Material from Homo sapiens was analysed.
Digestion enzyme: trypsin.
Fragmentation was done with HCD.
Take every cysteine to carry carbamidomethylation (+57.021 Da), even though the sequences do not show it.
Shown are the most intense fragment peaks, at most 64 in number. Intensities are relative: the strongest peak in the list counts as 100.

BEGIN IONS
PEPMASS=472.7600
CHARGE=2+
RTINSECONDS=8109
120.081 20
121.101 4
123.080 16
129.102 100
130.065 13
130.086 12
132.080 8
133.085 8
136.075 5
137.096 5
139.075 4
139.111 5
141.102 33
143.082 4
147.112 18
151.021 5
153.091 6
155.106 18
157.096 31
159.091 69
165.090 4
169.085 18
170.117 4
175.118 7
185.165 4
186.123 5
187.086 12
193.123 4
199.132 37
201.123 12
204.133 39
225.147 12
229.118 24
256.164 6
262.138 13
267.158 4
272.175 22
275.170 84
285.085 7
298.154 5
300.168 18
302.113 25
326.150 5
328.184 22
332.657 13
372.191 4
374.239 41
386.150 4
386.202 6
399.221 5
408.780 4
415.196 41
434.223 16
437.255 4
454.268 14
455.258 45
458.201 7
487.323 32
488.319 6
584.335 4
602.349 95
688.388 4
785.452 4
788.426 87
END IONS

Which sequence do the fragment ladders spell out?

A neutral mass of 943.505 Da follows from the precursor at m/z 472.7600 with charge 2+.

Stepping through the y ions from the C-terminus, beginning from water plus a proton (19.018):
y1 147.112: +128.094 = K
y2 204.133: +57.021 = G
y3 275.170: +71.037 = A
y4 374.239: +99.069 = V
y5 487.323: +113.084 = L/I
y6 602.349: +115.026 = D
y7 788.426: +186.077 = W
Between the last y ion and the whole peptide (MH+): 156.09 = perhaps R, or G + V (order unknown)

The b-ion series, read from the N-terminus, with a start of 1.007 (one proton):
b ion 157.096: +156.089 = perhaps R, or G + V (order unknown)
b ion 458.201: +301.105 = perhaps D + W (order unknown)

What the steps support is <gap 156.089>WDLVAGK; they leave the rest open. Read L as L or I.

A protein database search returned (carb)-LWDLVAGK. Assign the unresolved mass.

Gap 156.089 -> (carb)-L (156.090)
The whole peptide comes to 943.513 Da, against 943.505 measured.

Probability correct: 0.99
Identified fragments: a1+ at 129.10, y1-NH3+ at 130.09, y1+ at 147.11, b1+ at 157.10, W immonium at 159.09, y2-H2O+ at 186.12, int. DL-CO at 201.12, y2+ at 204.13, int. DL at 229.12, y3+ at 275.17, int. WD at 302.11, int. DLV at 328.18, y4+ at 374.24, y7-NH3++ at 386.20, int. DLVA at 399.22, int. WDL at 415.20, b3+ at 458.20, y5+ at 487.32, y6-H2O+ at 584.34, y6+ at 602.35, y7+ at 788.43